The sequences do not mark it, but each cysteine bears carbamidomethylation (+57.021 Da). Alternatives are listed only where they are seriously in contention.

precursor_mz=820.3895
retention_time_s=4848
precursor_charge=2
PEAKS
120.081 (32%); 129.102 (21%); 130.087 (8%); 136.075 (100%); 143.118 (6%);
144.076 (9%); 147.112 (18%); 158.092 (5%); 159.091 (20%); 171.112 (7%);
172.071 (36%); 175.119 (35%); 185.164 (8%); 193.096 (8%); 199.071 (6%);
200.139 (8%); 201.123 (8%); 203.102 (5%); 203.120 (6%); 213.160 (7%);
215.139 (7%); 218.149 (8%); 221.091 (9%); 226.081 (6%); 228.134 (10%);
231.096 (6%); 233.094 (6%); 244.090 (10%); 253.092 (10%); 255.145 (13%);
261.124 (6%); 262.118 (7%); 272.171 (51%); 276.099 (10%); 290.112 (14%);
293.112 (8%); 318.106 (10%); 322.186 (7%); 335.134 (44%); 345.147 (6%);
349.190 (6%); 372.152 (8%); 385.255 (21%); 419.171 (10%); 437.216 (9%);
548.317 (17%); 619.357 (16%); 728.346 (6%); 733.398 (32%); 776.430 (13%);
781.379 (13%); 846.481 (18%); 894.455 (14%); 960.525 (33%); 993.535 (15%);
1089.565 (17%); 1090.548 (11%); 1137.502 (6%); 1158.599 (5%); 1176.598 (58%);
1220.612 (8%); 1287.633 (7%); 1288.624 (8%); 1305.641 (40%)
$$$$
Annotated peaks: 175.12 (y1 +R), 272.17 (y2 +P), 385.26 (y3 +L), 548.32 (y4 +Y), 619.36 (y5 +A), 733.40 (y6 +N), 846.48 (y7 +L), 960.53 (y8 +N), 1089.57 (y9 +E), 1176.60 (y10 +S), 1305.64 (y11 +E), 172.07 (b2 +NG), 335.13 (b3 +Y), 158.09 (y1-17), 255.15 (y2-17), 1287.63 (y11-18), 1288.62 (y11-17), 318.11 (b3-17), 144.08 (a2), 193.10 (int(GY-28)), 200.14 (int(NL-28)), 221.09 (int(GY)), 226.08 (int(EN-18)), 228.13 (int(NL)), 244.09 (int(EN)), 293.11 (int(YE)), 136.08 (imm. Y)
Interpretation: NGYESENLNAYLPR (very strong, 99%)
Molecular formula: C71H106N20O25
Calculated mass: 1638.7638 Da
Error: +0.4 ppm
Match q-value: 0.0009
Observed mass: 1638.764 Da
Order not shown by the fragments: N1-G2

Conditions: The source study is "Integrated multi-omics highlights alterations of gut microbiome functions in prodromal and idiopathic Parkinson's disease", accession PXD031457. Fecal proteins reduced (DTT), alkylated (iodoacetamide), SP3 bead clean-up, trypsin digestion, two peptide elution fractions; nanoLC on Acclaim PepMap C18 coupled via TriVersa NanoMate to Q Exactive HF, full MS 350-1550 m/z at 120,000 resolution, label-free. The sample: organism: human gut metagenome; material: feces. Enzyme used for proteolysis: trypsin. Instrument for these spectra: Q Exactive HF.